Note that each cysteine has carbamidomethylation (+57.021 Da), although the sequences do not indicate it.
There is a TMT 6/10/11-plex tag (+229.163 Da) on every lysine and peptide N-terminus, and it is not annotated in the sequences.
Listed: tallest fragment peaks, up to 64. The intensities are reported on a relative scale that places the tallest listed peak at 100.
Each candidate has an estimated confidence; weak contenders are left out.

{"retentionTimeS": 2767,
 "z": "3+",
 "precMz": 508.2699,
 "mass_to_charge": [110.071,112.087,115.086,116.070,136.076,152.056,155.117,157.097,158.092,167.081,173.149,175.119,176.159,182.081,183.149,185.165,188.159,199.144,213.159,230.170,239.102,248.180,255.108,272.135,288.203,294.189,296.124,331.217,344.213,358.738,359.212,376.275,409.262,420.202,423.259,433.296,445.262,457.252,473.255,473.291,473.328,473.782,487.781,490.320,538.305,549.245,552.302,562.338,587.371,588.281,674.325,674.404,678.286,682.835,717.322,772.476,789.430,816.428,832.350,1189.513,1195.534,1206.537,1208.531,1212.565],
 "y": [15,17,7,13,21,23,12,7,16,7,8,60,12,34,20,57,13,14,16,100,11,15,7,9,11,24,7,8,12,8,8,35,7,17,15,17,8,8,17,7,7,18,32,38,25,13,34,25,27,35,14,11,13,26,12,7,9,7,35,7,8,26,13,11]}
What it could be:
1. EKEEEMNR | 99%
Modified residues: only the fixed ones
Calculated mass: 1521.7863 Da
Intensity explained: 30%
Bond coverage: 6 of 7
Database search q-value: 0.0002
Protein: WD repeat-containing protein 70 (WDR70, Q9NW82)
Residues: 62-69
Residues the ladder does not order: M6-N7
Peak annotations: y1 175.119 | y3 420.202 | y4 549.245 | y5 678.286 | b1 359.212 | b2++ 358.738 | b3++ 423.259 | b4++ 487.781 | b5++ 552.302 | y1-NH3 158.092 | y2-NH3 272.135 | a1 331.217 | imm(R-NH3) 112.087 | whole tag 230.170

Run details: Species sampled: Homo sapiens. Recorded for this sample: strain: MIA PaCa-2; material: cells. Proteolysis was carried out with trypsin. The data come from Q Exactive.